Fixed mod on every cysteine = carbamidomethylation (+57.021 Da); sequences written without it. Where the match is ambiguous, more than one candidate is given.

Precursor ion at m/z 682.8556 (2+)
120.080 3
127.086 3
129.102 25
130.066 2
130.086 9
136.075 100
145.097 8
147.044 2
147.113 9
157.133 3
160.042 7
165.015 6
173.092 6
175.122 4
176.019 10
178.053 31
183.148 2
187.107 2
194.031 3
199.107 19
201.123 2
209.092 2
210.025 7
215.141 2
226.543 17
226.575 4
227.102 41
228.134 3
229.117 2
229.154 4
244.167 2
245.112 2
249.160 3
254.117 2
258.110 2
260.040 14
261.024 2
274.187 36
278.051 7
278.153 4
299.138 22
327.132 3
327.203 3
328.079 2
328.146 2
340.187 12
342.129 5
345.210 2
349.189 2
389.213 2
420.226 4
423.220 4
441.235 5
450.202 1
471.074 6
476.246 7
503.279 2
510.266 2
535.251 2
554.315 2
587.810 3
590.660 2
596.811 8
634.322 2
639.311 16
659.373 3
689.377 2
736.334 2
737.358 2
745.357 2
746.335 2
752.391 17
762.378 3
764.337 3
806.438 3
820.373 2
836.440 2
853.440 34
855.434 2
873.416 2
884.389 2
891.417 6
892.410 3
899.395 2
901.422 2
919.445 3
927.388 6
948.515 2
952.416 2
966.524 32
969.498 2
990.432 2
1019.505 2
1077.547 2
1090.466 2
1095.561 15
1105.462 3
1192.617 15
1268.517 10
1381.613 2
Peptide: ATPELTLYSDVR, probability 0.99
Explained intensity: 53%; Backbone bonds with an ion: 9 of 11; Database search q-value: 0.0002; Source protein: Uncharacterized protein (Ferpe_1924, H9UEN0); Location: 375-386; Species: Fervidobacterium pennivorans; Observed mass: 1363.697 Da
Fragment assignments: 136.075 is Y immonium; 145.097 is a2; 173.092 is b2; 199.107 is int TP; 209.092 is int PE-18; 215.141 is int LT; 227.102 is int PE; 274.187 is y2; 340.187 is int PEL; 389.213 is y3; 441.235 is int TPEL; 476.246 is y4; 554.315 is int PELTL; 587.810 is y10-18^2; 596.811 is y10^2; 639.311 is y5; 752.391 is y6; 853.440 is y7; 948.515 is y8-18; 966.524 is y8; 1077.547 is y9-18; 1095.561 is y9; 1192.617 is y10

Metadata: The sample analysed here came from Fervidobacterium pennivorans DSM 9078. Sample details: strain: DSM 9078; genome: CP003260. Proteins were digested with trypsin. The peptides were measured on Orbitrap Exploris 480.